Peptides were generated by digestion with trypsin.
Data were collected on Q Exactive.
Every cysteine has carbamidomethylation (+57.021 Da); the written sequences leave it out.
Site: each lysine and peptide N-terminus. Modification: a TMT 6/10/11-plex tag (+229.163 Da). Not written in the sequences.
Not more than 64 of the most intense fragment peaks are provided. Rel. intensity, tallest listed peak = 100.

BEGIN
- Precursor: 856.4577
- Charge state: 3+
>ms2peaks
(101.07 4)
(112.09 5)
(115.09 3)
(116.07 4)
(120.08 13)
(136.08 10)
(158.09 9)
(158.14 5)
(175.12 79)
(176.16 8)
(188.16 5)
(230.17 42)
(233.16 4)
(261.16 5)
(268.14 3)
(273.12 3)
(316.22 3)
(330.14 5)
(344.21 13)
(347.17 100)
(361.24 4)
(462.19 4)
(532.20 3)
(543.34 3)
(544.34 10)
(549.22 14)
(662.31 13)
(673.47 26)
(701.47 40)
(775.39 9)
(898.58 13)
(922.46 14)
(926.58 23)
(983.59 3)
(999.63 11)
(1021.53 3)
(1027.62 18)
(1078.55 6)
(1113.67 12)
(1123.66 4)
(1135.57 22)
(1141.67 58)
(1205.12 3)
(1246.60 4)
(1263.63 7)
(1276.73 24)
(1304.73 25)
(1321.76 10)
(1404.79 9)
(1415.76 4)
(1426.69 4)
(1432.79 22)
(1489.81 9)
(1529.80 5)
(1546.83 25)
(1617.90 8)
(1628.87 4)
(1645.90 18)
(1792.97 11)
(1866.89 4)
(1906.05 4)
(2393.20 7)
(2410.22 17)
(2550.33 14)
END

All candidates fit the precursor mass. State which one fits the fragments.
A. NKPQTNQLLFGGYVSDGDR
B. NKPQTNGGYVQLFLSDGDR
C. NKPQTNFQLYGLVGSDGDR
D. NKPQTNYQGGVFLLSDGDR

D fits best. Matched b and y ions by option: 12 for A, 16 for B, 12 for C and 25 for D.

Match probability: 0.99
Annotated peaks: imm Q 101.07, imm R-17 112.09, imm F 120.08, imm Y 136.08, y1-17 158.09, y1 175.12, tag ion 230.17, int FL-28 233.16, int FL 261.16, y2-17 273.12, a1 316.22, y3-17 330.14, b1 344.21, y3 347.17, y4 462.19, y5-17 532.20, y5 549.22, y6 662.31, a2 673.47, b2 701.47, y7 775.39, a4 898.58, y8 922.46, b4 926.58, a5 999.63, y9 1021.53, b5 1027.62, y10 1078.55, a6 1113.67, b6-18 1123.66, y11 1135.57, b6 1141.67, y12-17 1246.60, y12 1263.63, a7 1276.73, b7 1304.73, a8 1404.79, b8-17 1415.76, y13 1426.69, b8 1432.79, b9 1489.81, b10-17 1529.80, b10 1546.83, a11 1617.90, b11-17 1628.87, b11 1645.90, b12 1792.97, y17 1866.89, b13 1906.05